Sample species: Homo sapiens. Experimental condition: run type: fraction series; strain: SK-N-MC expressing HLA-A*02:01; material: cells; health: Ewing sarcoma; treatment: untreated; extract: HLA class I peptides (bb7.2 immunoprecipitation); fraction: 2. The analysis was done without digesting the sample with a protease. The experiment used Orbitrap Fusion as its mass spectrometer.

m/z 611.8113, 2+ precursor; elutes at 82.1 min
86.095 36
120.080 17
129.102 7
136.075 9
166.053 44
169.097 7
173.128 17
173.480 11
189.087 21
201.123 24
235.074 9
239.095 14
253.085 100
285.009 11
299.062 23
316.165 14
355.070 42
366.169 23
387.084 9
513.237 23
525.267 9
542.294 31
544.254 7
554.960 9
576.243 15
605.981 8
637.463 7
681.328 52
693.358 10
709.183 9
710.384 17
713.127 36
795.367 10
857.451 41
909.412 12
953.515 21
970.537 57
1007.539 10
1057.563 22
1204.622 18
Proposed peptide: SLINNPAFISM[Oxidation] (0.99)
Theoretical neutral mass: 1221.6064 Da | Share of listed intensity explained: 71% | Bonds covered: 8 of 10 | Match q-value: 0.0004 | From protein: Small glutamine-rich tetratricopeptide repeat-containing protein beta (SGTB, Q96EQ0) | Residues the ladder does not order: S1-L2, P6-A7
Explained peaks:
86.095 36 imm(L/I)
120.080 17 imm(F)
129.102 7 n/a
136.075 9 n/a
166.053 44 y1
169.097 7 internal PA
173.128 17 a2
173.480 11 n/a
189.087 21 y2-CH4SO
201.123 24 b2
235.074 9 y2-H2O
239.095 14 n/a
253.085 100 y2
285.009 11 n/a
299.062 23 n/a
316.165 14 internal PAF
355.070 42 n/a
366.169 23 y3
387.084 9 n/a
513.237 23 y4
525.267 9 b5-NH3
542.294 31 b5
544.254 7 n/a
554.960 9 n/a
576.243 15 n/a
605.981 8 n/a
637.463 7 n/a
681.328 52 y6
693.358 10 b7-NH3
709.183 9 n/a
710.384 17 b7
713.127 36 n/a
795.367 10 y7
857.451 41 b8
909.412 12 y8
953.515 21 b9-NH3
970.537 57 b9
1007.539 10 n/a
1057.563 22 b10
1204.622 18 n/a